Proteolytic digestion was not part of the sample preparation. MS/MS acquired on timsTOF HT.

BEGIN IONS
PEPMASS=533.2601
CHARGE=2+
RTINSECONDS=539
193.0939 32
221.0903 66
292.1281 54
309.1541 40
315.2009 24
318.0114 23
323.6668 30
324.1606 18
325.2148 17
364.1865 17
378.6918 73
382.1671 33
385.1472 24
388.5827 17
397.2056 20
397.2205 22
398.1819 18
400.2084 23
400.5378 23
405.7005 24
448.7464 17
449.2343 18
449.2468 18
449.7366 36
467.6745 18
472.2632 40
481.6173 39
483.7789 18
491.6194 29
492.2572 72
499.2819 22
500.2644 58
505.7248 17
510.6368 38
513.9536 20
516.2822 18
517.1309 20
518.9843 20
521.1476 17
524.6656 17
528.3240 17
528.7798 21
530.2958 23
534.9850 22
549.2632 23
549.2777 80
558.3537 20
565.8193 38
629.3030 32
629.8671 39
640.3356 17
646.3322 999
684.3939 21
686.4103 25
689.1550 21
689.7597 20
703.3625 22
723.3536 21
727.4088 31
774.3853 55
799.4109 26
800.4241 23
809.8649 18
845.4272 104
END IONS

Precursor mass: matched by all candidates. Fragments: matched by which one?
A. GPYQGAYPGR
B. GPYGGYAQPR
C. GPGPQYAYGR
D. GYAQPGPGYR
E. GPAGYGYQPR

Option D: GYAQPGPGYR.

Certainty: almost certain
Ion assignments:
* 193.0939 = a2
* 221.0903 = b2
* 292.1281 = b3
* 309.1541 = internal-PGPG
* 323.6668 = y6++
* 492.2572 = y4
* 549.2777 = y5
* 629.3030 = y6-NH3
* 646.3322 = y6
* 774.3853 = y7
* 845.4272 = y8